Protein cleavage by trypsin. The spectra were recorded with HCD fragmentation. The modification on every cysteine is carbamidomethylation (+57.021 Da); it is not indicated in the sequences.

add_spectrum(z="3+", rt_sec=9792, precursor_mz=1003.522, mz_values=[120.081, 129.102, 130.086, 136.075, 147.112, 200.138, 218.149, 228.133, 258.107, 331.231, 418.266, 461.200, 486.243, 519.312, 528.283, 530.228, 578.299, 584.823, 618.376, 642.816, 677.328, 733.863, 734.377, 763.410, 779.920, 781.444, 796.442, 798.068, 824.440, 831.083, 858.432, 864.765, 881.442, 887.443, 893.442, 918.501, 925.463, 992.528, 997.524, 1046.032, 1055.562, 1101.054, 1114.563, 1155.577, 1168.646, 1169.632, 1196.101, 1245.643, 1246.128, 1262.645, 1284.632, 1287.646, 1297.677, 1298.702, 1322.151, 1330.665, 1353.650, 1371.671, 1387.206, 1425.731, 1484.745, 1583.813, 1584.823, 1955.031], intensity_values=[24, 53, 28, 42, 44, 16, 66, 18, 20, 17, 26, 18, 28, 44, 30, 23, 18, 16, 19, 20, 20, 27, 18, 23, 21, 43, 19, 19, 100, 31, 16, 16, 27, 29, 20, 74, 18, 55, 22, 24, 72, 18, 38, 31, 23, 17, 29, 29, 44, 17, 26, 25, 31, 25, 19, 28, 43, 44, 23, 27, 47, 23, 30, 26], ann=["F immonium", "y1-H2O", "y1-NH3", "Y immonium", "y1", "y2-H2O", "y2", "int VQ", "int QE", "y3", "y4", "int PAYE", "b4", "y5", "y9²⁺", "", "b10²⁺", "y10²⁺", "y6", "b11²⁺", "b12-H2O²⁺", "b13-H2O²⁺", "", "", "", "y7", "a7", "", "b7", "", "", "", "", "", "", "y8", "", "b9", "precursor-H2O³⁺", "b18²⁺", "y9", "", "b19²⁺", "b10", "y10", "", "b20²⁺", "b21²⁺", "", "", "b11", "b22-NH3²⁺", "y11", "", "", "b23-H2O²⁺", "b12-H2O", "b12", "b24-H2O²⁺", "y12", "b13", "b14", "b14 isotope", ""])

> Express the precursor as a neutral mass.
That works out to 3007.544 Da: (m/z − 1.00728) × 3.

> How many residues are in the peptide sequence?
Residues: 26.

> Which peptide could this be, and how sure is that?
[Gln->pyro-Glu]-QAFRPQLPAYESLVQEIHHYVTSIAK - 0.99

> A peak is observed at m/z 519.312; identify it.
The peak at m/z 519.312 is assigned to y5, which represents the last 5 residues (TSIAK), charge 1+.